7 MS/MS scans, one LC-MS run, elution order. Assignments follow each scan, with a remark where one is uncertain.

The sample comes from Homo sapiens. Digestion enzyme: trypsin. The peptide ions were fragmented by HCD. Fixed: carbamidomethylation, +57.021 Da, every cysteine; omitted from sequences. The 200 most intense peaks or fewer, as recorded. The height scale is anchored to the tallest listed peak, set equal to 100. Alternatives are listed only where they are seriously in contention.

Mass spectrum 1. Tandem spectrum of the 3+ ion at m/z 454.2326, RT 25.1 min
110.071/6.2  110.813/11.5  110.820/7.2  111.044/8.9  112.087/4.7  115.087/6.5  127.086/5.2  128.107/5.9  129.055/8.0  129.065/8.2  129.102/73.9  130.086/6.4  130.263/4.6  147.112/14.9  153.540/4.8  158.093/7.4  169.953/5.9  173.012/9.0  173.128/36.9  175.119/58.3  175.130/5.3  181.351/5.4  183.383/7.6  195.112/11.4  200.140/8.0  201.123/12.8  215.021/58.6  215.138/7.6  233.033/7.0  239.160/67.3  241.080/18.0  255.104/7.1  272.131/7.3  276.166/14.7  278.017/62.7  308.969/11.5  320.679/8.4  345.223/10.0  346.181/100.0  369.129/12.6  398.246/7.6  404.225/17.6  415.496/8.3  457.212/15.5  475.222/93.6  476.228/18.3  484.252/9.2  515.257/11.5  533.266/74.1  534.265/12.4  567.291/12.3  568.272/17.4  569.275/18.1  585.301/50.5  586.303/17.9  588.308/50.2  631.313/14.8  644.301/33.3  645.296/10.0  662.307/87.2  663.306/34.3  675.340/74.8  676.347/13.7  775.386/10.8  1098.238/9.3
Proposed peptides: {"KAQQELEEQTR picked at isotope +1": 0.90}
Formula: C55H94N18O22
Protein's organism: Homo sapiens
Order not fixed by the main ion series: K1-A2, Q3-E5
Peak identities: y1+ at 175.119, y2+ at 276.166, y3+ at 404.225, y4+ at 533.266, y5+ at 662.307, y6+ at 775.386, b2+ at 200.140, b5+ at 585.301, y1-NH3+ at 158.093, y4-H2O+ at 515.257, y5-H2O+ at 644.301, b5-H2O+ at 567.291, b5-NH3+ at 568.272, imm R-NH3 at 112.087, y4+ iso1 at 534.265, b5-NH3+ iso1 at 569.275, b5+ iso1 at 586.303, y5+ iso1 at 663.306

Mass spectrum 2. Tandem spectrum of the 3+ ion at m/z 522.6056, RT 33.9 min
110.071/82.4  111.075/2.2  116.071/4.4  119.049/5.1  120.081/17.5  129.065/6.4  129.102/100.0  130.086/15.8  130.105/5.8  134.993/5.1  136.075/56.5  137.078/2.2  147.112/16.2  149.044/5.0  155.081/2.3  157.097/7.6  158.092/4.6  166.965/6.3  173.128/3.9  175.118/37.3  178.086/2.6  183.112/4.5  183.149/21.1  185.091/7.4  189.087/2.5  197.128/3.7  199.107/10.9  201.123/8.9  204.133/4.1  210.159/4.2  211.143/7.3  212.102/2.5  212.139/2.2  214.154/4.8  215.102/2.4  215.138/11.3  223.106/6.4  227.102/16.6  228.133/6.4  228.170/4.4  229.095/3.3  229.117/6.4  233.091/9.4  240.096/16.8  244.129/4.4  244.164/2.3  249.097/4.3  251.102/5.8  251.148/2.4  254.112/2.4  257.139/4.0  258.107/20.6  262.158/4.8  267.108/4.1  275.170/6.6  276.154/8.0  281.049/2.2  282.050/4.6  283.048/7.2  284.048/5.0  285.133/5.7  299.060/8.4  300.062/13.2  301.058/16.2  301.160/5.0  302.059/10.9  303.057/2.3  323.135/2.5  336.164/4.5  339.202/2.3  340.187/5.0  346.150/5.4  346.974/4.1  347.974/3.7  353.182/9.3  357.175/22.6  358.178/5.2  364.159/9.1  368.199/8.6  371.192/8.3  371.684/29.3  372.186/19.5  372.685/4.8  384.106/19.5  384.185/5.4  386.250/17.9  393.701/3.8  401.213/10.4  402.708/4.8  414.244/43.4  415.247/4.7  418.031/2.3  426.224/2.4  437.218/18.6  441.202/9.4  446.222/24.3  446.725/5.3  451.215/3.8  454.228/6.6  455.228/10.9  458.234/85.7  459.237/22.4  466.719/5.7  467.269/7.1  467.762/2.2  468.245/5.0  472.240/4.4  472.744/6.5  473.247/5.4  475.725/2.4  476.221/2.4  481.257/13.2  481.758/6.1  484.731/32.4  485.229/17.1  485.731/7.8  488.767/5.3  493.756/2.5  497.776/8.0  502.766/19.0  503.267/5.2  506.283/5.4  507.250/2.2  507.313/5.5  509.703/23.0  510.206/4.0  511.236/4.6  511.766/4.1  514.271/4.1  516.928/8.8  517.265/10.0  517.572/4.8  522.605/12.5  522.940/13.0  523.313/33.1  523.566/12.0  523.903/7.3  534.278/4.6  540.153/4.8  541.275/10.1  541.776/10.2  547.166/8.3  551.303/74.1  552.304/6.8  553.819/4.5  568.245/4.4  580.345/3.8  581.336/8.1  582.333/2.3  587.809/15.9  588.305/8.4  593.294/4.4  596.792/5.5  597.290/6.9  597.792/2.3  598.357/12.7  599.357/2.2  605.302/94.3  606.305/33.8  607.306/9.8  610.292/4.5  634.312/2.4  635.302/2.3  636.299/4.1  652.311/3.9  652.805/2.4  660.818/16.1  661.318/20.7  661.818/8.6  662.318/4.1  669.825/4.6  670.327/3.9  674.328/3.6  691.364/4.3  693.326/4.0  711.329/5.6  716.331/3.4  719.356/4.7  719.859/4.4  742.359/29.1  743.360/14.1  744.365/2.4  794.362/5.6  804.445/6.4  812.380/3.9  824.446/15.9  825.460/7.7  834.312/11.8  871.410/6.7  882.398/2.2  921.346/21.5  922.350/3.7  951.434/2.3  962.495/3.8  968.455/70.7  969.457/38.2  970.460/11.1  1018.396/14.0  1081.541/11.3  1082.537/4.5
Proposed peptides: {"KVQ[+0.9840]QLPEHFGPER": 0.80, "KVQQ[+0.9840]LPEHFGPER": 0.20}
Positional isomers that this scan does not fully resolve.
Protein's organism: Homo sapiens
Peak identities, assuming the first: y1+ at 175.118, y3+ at 401.213, y4+ at 458.234, y5+ at 605.302, y6+ at 742.359, y6++ at 371.684, y7+ at 871.410, y8+ at 968.455, y8++ at 484.731, y9+ at 1081.541, y9++ at 541.275, y11++ at 669.825, y12++ at 719.356, b2+ at 228.170, b5+ at 598.357, b7+ at 824.446, b8++ at 481.257, y1-NH3+ at 158.092, y3-NH3+ at 384.185, y8-NH3+ at 951.434, y8-H2O++ at 475.725, y8-NH3++ at 476.221, y10-NH3++ at 596.792, y11-H2O++ at 660.818, b2-H2O+ at 210.159, b2-NH3+ at 211.143, b3-H2O+ at 339.202, b3-NH3+ at 340.187, b4-NH3+ at 468.245, b5-H2O+ at 580.345, b8-NH3++ at 472.744, precursor-NH3+++ at 516.928, precursor+++ at 522.605, int GP at 155.081, int PE-CO at 199.107, int VQ[+0.9840]-CO at 201.123, int PE at 227.102, int VQ[+0.9840] at 229.117, int EH-H2O at 249.097, int HF-CO at 257.139, int Q[+0.9840]Q at 258.107, int EH at 267.108, int HF at 285.133, int PEH-H2O at 346.150, int VQ[+0.9840]Q at 357.175, int PEH at 364.159, int Q[+0.9840]QL at 371.192, int PEHFG at 568.245, imm H at 110.071, imm F at 120.081, imm H iso1 at 111.075, int VQ[+0.9840]Q iso1 at 358.178, y6++ iso1 at 372.186, y6++ iso2 at 372.685, y4+ iso1 at 459.237, b8-NH3++ iso1 at 473.247, b8++ iso1 at 481.758, y8++ iso1 at 485.229, y8++ iso2 at 485.731, precursor-NH3+++ iso1 at 517.265, precursor+++ iso1 at 522.940, y9++ iso1 at 541.776, y10-NH3++ iso1 at 597.290, y10-NH3++ iso2 at 597.792, b5+ iso1 at 599.357, y5+ iso1 at 606.305, y5+ iso2 at 607.306, y11-H2O++ iso1 at 661.318, y11-H2O++ iso2 at 661.818, y11-H2O++ iso3 at 662.318, y11++ iso1 at 670.327, y12++ iso1 at 719.859, y6+ iso1 at 743.360, y6+ iso2 at 744.365, y8+ iso1 at 969.457, y8+ iso2 at 970.460, y9+ iso1 at 1082.537

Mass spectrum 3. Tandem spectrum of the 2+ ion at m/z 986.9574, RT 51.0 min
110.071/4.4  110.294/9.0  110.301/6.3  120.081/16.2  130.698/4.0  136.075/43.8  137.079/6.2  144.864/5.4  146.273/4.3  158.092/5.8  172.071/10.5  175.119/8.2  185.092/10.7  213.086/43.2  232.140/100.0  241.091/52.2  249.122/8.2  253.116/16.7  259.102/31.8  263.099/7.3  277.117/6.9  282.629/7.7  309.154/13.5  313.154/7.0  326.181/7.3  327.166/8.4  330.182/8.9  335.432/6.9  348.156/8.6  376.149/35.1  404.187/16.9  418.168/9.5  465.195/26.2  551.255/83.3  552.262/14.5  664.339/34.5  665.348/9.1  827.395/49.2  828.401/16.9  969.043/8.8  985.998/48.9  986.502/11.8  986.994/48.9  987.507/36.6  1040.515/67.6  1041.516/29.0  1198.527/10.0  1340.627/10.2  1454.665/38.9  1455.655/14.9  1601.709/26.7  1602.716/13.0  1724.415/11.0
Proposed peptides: {"GNSIFN[+0.9840]GNQGGVYIFGDGR": 0.35, "GNSIFNGNQ[+0.9840]GGVYIFGDGR": 0.35, "GNSIFNGN[+0.9840]QGGVYIFGDGR": 0.25}
Positional isomers that this scan does not fully resolve.
Protein's organism: Homo sapiens
Peak identities, assuming the first: y1+ at 175.119, y2+ at 232.140, y4+ at 404.187, y5+ at 551.255, y6+ at 664.339, y7+ at 827.395, y10+ at 1040.515, y14+ at 1454.665, y15+ at 1601.709, b2+ at 172.071, b3+ at 259.102, y1-NH3+ at 158.092, b3-H2O+ at 241.091, int FN[+0.9840] at 263.099, imm F at 120.081, imm Y at 136.075, imm Y iso1 at 137.079, y5+ iso1 at 552.262, y6+ iso1 at 665.348, y7+ iso1 at 828.401, y10+ iso1 at 1041.516, y15+ iso1 at 1602.716

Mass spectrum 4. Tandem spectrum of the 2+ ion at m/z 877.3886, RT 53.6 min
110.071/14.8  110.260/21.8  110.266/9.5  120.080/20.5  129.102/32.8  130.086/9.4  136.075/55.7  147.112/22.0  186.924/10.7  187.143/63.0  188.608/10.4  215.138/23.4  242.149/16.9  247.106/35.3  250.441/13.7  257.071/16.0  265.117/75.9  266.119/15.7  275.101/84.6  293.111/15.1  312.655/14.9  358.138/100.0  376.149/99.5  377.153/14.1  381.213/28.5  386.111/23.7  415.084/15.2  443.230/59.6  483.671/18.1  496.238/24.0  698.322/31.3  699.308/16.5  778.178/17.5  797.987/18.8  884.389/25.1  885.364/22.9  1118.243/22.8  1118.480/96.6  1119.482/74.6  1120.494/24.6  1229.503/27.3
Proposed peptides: {"EYTLQSFGEMADSFK picked at isotope +1": 0.90}
Formula: C78H113N17O27S
Protein's organism: Homo sapiens
Order not fixed by the main ion series: E1-Y2, T3-Q5, S6-F7, G8-E9, M10-A11, S13-F14
Peak identities: y1+ at 147.112, y3+ at 381.213, y4+ at 496.238, y6+ at 698.322, y8+ at 884.389, y10+ at 1118.480, b2+ at 293.111, y1-H2O+ at 129.102, y1-NH3+ at 130.086, y11-NH3+ at 1229.503, b2-H2O+ at 275.101, b3-H2O+ at 376.149, a2+ at 265.117, int TL-CO at 187.143, int TL at 215.138, int LQ at 242.149, imm F at 120.080, imm Y at 136.075, a2+ iso1 at 266.119, b3-H2O+ iso1 at 377.153, y10+ iso1 at 1119.482, y10+ iso2 at 1120.494

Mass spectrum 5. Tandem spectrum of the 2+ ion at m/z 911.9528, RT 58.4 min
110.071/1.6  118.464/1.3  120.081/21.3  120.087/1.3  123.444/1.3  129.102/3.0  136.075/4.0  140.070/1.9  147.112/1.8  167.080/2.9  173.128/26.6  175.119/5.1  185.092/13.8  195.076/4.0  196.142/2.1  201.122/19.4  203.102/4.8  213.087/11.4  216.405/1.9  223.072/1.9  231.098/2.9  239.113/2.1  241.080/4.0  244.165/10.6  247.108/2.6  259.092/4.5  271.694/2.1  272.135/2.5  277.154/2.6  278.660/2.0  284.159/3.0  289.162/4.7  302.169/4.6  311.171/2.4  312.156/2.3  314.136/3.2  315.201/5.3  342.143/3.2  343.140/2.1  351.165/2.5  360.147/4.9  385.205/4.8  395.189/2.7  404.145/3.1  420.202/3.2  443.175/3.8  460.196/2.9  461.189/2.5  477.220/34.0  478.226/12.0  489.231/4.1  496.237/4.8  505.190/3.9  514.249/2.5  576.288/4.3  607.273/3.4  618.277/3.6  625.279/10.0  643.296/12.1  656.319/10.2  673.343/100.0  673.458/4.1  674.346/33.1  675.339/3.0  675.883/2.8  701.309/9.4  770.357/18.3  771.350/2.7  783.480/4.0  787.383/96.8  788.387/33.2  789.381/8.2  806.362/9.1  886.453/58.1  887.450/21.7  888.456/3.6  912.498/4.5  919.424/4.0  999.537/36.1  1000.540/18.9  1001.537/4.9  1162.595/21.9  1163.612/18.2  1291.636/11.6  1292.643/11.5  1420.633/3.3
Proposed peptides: {"TVTTEEYLVNPVGMNR": 0.99}
Formula: C78H127N21O27S
Error: -1.1 ppm
Protein's organism: Homo sapiens
Order not fixed by the main ion series: T1-V2, T4-E5
Peak identities: y1+ at 175.119, y2+ at 289.162, y3+ at 420.202, y4+ at 477.220, y5+ at 576.288, y6+ at 673.343, y7+ at 787.383, y8+ at 886.453, y9+ at 999.537, y10+ at 1162.595, y11+ at 1291.636, b2+ at 201.122, b3+ at 302.169, y2-NH3+ at 272.135, y4-NH3+ at 460.196, y6-NH3+ at 656.319, y7-NH3+ at 770.357, b3-H2O+ at 284.159, b4-H2O+ at 385.205, b5-H2O+ at 514.249, b6-H2O+ at 643.296, b7-H2O+ at 806.362, b8-H2O+ at 919.424, a2+ at 173.128, int TT-H2O at 185.092, int TT at 203.102, int TE-H2O at 213.087, int TE at 231.098, int EE-H2O at 241.080, int EE at 259.092, int YL at 277.154, int VNP at 311.171, int TTEE at 461.189, imm Y at 136.075, y4+ iso1 at 478.226, y6+ iso1 at 674.346, y7+ iso1 at 788.387, y8+ iso1 at 887.450, y8+ iso2 at 888.456, y9+ iso1 at 1000.540, y9+ iso2 at 1001.537, y11+ iso1 at 1292.643

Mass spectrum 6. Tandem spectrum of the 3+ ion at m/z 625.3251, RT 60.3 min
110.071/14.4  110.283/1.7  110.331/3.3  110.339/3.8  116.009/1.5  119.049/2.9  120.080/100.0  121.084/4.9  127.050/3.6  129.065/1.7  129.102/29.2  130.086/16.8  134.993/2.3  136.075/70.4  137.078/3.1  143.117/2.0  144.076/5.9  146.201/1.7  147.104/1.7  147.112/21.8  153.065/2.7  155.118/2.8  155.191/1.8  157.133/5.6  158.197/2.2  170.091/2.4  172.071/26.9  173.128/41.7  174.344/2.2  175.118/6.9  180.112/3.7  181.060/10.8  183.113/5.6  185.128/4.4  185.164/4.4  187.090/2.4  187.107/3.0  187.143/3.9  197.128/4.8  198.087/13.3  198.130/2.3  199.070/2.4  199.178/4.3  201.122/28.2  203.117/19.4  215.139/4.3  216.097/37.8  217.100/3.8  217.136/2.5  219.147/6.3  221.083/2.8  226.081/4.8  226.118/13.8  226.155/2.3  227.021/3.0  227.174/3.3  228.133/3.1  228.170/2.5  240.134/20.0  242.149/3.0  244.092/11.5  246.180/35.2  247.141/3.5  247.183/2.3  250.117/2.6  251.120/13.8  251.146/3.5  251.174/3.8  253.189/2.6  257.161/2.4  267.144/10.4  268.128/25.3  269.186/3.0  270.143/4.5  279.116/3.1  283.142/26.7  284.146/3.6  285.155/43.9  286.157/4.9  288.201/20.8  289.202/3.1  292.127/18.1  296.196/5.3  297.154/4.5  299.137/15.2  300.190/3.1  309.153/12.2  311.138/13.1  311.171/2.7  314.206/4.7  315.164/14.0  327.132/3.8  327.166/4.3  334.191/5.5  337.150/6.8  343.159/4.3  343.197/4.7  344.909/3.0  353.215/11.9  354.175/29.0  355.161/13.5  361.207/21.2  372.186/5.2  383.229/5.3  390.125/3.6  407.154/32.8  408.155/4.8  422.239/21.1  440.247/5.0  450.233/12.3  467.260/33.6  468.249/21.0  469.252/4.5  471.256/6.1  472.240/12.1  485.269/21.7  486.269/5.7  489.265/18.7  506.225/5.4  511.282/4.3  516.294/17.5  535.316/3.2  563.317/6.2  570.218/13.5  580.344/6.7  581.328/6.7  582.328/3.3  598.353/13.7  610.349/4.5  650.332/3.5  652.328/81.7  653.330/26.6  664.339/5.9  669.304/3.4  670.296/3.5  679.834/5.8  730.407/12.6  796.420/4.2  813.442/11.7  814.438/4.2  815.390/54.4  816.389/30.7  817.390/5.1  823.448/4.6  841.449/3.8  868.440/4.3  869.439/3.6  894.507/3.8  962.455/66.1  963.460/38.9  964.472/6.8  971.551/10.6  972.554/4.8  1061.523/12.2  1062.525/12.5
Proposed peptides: {"NGLSLISQVFYYQDVK": 0.99}
Formula: C87H132N20O26
Error: -4.6 ppm
Protein's organism: Homo sapiens
Order not fixed by the main ion series: N1-G2, S7-Q8
Peak identities: y1+ at 147.112, y2+ at 246.180, y3+ at 361.207, y4+ at 489.265, y5+ at 652.328, y6+ at 815.390, y7+ at 962.455, y8+ at 1061.523, b2+ at 172.071, b3+ at 285.155, b4+ at 372.186, b5+ at 485.269, b6+ at 598.353, b8+ at 813.442, y1-H2O+ at 129.102, y1-NH3+ at 130.086, y2-H2O+ at 228.170, y3-H2O+ at 343.197, y4-H2O+ at 471.256, y4-NH3+ at 472.240, b3-H2O+ at 267.144, b3-NH3+ at 268.128, b4-H2O+ at 354.175, b4-NH3+ at 355.161, b5-H2O+ at 467.260, b6-H2O+ at 580.344, b6-NH3+ at 581.328, b8-NH3+ at 796.420, b9-H2O+ at 894.507, a2+ at 144.076, a3+ at 257.161, int LS-CO at 173.128, int LS-H2O at 183.113, int SQ-H2O at 198.087, int LI-CO at 199.178, int LS at 201.122, int SQ at 216.097, int VF-CO at 219.147, int LI at 227.174, int QV at 228.133, int QD at 244.092, int VF at 247.141, int FY-CO at 283.142, int YQ at 292.127, int LSL-H2O at 296.196, int SQV-H2O at 297.154, int YY-CO at 299.137, int FY at 311.138, int LSL at 314.206, int SQV at 315.164, int YY at 327.132, int QDV at 343.159, int YQD at 407.154, int YQDV at 506.225, int YYQD at 570.218, imm F at 120.080, imm Y at 136.075, imm F iso1 at 121.084, imm Y iso1 at 137.078, int SQ iso1 at 217.100, y2+ iso1 at 247.183, int FY-CO iso1 at 284.146, b3+ iso1 at 286.157, int YQD iso1 at 408.155, b5+ iso1 at 486.269, b6-NH3+ iso1 at 582.328, y5+ iso1 at 653.330, b8+ iso1 at 814.438, y6+ iso1 at 816.389, y6+ iso2 at 817.390, y7+ iso1 at 963.460, y7+ iso2 at 964.472, y8+ iso1 at 1062.525

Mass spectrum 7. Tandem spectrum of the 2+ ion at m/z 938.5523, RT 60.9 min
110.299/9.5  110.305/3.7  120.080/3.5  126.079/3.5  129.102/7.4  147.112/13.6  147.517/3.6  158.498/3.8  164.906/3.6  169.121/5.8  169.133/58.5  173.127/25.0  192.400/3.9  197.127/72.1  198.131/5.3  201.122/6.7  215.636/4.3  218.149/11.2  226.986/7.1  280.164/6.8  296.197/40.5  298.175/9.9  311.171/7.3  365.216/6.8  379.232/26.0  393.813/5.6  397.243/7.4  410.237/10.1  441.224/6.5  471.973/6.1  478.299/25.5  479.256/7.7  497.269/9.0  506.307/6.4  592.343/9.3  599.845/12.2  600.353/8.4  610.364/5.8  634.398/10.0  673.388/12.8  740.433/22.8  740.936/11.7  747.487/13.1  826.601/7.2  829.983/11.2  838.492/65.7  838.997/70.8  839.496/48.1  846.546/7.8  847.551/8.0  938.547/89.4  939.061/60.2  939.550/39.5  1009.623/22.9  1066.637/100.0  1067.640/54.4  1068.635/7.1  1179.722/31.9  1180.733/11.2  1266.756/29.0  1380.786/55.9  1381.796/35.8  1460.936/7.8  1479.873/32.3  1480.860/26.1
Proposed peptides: {"SLPVVNSIGYVLRFLAK": 0.99}
Formula: C89H146N22O22
Error: -4.3 ppm
Protein's organism: Homo sapiens
Order not fixed by the main ion series: S1-L2, F14-L15
Peak identities: y1+ at 147.112, y2+ at 218.149, y4+ at 478.299, y5+ at 634.398, y6+ at 747.487, y7+ at 846.546, y8+ at 1009.623, y9+ at 1066.637, y10+ at 1179.722, y11+ at 1266.756, y12+ at 1380.786, y13+ at 1479.873, y13++ at 740.433, y15++ at 838.492, b2+ at 201.122, b3+ at 298.175, b4+ at 397.243, b15++ at 829.983, y1-H2O+ at 129.102, b3-H2O+ at 280.164, b4-H2O+ at 379.232, b6-H2O+ at 592.343, a2+ at 173.127, precursor++ at 938.547, int PV-CO at 169.133, int PV at 197.127, int PVV at 296.197, int PVVN at 410.237, int PVVNS at 497.269, imm F at 120.080, int PV iso1 at 198.131, y13++ iso1 at 740.936, y15++ iso1 at 838.997, y15++ iso2 at 839.496, y7+ iso1 at 847.551, y9+ iso1 at 1067.640, y9+ iso2 at 1068.635, y10+ iso1 at 1180.733, y12+ iso1 at 1381.796